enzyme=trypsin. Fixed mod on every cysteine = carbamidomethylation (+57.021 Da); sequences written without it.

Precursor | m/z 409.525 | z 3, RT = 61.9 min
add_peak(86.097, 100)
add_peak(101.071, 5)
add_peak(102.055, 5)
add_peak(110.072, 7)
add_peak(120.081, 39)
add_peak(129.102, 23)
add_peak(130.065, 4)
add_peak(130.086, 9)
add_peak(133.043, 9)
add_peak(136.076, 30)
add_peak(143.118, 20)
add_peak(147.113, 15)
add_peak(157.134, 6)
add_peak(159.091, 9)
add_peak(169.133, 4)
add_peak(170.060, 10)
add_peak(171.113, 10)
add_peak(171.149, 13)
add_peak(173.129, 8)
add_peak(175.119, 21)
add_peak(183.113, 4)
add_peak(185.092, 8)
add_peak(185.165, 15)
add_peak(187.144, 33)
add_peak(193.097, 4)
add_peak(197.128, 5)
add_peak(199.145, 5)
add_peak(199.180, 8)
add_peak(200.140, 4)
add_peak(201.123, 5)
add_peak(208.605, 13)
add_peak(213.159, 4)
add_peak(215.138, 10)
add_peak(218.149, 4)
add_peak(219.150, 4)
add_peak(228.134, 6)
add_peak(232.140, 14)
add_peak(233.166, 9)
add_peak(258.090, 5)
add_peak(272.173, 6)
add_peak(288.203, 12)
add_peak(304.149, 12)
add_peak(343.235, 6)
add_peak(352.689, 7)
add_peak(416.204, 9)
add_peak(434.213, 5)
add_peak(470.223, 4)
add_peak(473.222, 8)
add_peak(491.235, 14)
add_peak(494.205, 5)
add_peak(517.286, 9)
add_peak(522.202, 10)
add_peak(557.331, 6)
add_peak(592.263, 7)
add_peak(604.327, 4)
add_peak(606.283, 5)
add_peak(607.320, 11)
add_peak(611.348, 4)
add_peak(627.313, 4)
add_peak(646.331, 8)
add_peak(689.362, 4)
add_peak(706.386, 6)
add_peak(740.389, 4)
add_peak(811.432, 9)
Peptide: TPCYITGW(ox)GR
Confidence in the match: more likely than not, 75%
Competing matches: none of these, less likely, 25%
Precursor neutral mass: 1225.553 Da
Identified fragments: 86.097 [Imm-L/I]; 133.043 [Imm-C(cam)]; 136.076 [Imm-Y]; 159.091 [Imm-W]; 171.113 [a2]; 175.119 [y1]; 232.140 [y2]; 416.204 [y3-H2O]; 434.213 [y3]; 473.222 [y4-H2O]; 491.235 [y4]; 494.205 [a4]; 522.202 [b4]